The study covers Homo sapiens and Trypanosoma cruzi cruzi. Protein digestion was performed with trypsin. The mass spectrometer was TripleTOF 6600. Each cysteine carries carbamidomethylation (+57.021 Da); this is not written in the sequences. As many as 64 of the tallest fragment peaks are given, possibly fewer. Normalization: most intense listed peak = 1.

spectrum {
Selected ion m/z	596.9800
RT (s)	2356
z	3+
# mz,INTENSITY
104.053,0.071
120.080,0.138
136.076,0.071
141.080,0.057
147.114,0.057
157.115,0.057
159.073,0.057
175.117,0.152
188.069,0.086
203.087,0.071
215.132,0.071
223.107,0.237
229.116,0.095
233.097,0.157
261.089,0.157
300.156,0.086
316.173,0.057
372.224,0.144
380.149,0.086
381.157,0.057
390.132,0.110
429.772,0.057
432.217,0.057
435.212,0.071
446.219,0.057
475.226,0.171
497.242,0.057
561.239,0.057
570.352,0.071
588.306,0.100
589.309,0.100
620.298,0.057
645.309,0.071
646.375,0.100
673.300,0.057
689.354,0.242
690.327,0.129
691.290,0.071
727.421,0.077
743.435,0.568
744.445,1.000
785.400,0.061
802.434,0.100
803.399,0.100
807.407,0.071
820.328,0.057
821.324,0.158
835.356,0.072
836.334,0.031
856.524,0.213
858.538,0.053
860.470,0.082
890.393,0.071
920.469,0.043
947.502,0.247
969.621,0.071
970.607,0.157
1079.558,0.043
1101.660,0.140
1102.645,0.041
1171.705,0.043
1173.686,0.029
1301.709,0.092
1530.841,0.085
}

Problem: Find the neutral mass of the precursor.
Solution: It comes to 1787.918 Da, via (m/z − 1.00728) × 3.

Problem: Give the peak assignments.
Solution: y1 +R 175.117, y6 743.435, y6++ 372.224, y7 +L 856.524, y8 +L 969.621, y10 +AM 1171.705, b2 +ME 261.089, b3 +E 390.132, b7 820.328, a2 233.097, internal VEA 300.156, imm(M) 104.053

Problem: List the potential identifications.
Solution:
  MEEVEAMLLPETLKR (99%)